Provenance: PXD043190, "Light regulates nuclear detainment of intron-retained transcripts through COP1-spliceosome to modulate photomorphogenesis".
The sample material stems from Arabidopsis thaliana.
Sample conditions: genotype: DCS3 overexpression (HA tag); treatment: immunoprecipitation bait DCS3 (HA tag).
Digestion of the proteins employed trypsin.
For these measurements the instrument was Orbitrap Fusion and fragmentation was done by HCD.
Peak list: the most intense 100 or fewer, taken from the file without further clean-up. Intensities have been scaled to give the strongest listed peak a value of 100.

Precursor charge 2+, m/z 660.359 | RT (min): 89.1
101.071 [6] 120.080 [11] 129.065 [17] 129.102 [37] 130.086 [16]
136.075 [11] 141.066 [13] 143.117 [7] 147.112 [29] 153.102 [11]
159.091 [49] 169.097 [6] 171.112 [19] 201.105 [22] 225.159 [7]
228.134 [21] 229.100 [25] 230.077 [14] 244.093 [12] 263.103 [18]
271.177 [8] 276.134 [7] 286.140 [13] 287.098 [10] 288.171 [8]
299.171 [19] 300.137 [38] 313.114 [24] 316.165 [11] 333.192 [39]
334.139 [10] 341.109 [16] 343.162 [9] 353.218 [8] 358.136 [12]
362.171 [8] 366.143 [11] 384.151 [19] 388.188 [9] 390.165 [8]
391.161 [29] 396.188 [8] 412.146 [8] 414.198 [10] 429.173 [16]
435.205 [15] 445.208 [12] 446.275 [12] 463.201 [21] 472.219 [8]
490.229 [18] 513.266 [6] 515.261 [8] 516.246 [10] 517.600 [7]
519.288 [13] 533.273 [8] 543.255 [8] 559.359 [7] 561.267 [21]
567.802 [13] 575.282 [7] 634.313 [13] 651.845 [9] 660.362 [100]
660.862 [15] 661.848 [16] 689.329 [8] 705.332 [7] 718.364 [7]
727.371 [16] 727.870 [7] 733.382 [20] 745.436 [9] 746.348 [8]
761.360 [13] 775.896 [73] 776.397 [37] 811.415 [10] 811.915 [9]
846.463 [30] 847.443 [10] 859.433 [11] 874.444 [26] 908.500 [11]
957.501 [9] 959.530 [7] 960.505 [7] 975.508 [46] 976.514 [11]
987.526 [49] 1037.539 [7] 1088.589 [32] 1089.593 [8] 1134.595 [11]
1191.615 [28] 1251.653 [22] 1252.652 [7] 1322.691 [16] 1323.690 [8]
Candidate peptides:
- KGPEYWLLWK (prob. 99%)
Mods: none
Molecular formula: C67H94N14O14
Monoisotopic mass: 1318.7074 Da
Share of listed intensity explained: 33%
Cleavages seen: 9 of 9
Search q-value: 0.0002
Observed mass: 1318.703 Da
Assignments: 129.102 -> y1-H2O, 130.086 -> y1-NH3, 136.075 -> immonium Y, 147.112 -> y1, 159.091 -> immonium W, 169.097 -> b2-NH3, 316.165 -> y2-NH3, 333.192 -> y2, 390.165 -> internal-PEY, 446.275 -> y3, 559.359 -> y4, 567.802 -> y8²⁺, 575.282 -> b5, 651.845 -> p-NH3²⁺, 660.362 -> p²⁺, 660.862 -> p²⁺ iso1, 689.329 -> internal-PEYWL, 745.436 -> y5, 761.360 -> b6, 874.444 -> b7, 908.500 -> y6, 959.530 -> a8, 987.526 -> b8, 1037.539 -> y7, 1134.595 -> y8, 1191.615 -> y9